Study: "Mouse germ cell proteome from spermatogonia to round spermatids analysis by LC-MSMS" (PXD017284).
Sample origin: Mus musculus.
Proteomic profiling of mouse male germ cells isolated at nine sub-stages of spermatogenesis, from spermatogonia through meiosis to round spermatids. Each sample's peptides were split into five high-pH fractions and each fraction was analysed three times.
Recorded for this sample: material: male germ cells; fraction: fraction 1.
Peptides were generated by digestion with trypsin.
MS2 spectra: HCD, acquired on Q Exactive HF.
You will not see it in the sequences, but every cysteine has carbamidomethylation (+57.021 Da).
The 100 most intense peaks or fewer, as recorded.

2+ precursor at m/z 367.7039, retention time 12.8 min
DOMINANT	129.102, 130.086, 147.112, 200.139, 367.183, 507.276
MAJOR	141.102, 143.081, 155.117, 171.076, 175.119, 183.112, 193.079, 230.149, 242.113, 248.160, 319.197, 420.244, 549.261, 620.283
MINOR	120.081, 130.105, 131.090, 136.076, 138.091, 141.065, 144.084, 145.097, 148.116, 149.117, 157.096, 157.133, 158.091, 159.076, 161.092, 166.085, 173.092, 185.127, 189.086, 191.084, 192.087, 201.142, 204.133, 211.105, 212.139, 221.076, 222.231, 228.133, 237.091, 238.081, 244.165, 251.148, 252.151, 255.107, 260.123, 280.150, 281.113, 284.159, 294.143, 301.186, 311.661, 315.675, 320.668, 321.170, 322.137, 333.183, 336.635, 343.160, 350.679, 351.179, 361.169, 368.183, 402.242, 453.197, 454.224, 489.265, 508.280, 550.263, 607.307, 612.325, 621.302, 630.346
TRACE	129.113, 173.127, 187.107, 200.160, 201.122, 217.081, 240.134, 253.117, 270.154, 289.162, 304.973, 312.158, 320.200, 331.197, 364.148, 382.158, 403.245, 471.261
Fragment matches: y1 147.112, y2 248.160, y3 319.197, y4 420.244, y5 507.276, b2 228.133, y1-H2O 129.102, y1-NH3 130.086, y2-H2O 230.149, y3-H2O 301.186, y5-H2O 489.265, b2-NH3 211.105, a2 200.139, int STA-H2O 242.113, int STA 260.123, int STAT 361.169, y1-H2O isotope 130.105, y1-NH3 isotope 131.090, y1 isotope 148.116, a2 isotope 201.142, y3 isotope 320.200, y5 isotope 508.280
Match: NLSTATK
Reliability: 98%
Next best: none
PTMs: none
Elemental formula: C30H55N9O12
Monoisotopic mass: 733.3970 Da
Cleavages seen: 5 of 6
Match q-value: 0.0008
Protein: Prefoldin subunit 3 (Vbp1, P61759)
Residues: 146-152
Protein's organism: Mus musculus
Neutral mass: 733.393 Da